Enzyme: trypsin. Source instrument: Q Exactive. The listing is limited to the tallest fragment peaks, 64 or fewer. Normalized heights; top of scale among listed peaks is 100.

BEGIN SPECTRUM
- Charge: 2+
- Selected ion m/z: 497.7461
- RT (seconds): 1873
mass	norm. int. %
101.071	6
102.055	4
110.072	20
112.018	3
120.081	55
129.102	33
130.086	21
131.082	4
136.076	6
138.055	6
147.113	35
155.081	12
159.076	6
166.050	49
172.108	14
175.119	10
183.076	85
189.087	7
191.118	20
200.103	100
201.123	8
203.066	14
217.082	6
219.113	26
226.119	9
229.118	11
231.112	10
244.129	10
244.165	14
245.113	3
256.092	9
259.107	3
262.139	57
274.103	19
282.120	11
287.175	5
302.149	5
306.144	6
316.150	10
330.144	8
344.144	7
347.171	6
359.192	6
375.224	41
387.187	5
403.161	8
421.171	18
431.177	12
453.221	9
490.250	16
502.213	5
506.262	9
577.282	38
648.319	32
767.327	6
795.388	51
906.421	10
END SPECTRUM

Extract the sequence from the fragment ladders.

The 2+ precursor at m/z 497.7461 corresponds to a neutral mass of 993.478 Da.

y series | from C-terminus | start H2O + H+ (19.018):
y1 147.113: +128.095 = K
y2 262.139: +115.026 = D
y3 375.224: +113.085 = L/I
y4 490.250: +115.026 = D
y5 577.282: +87.032 = S
y6 648.319: +71.037 = A
y7 795.388: +147.069 = F
Interval from the last y ion to the full peptide (MH+): 199.10 = tentatively A + Q, order unknown

Series: b; read from: N-terminus; start: a proton (1.007):
b2 200.103: +199.096 = tentatively A + Q, order unknown
b3 347.171: +147.068 = F

Putting the steps together: <gap 199.096>FASDLDK. This is not a full sequence. L stands for leucine or isoleucine, which have the same mass.

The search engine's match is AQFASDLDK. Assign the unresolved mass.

AQ accounts for the 199.096 gap (calc. 199.096).
Total: 993.477 Da calculated, 993.478 Da from the precursor.

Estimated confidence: 0.99
Assignments:
101.071 Q immonium
120.081 F immonium
129.102 y1-H2O
130.086 y1-NH3
131.082 internal AS-CO
147.113 y1
159.076 internal AS
172.108 a2
183.076 b2-NH3
191.118 internal FA-CO
200.103 b2
201.123 internal DL-CO
203.066 internal SD
219.113 internal FA
229.118 internal DL
244.129 y2-H2O
245.113 y2-NH3
256.092 internal ASD-H2O
262.139 y2
274.103 internal ASD
306.144 internal FAS
316.150 y6-NH3^2
330.144 b3-NH3
344.144 internal DLD
347.171 b3
375.224 y3
387.187 internal ASDL
421.171 internal FASD
431.177 internal SDLD
453.221 y8-H2O^2
490.250 y4
577.282 y5
648.319 y6
795.388 y7
906.421 y8-NH3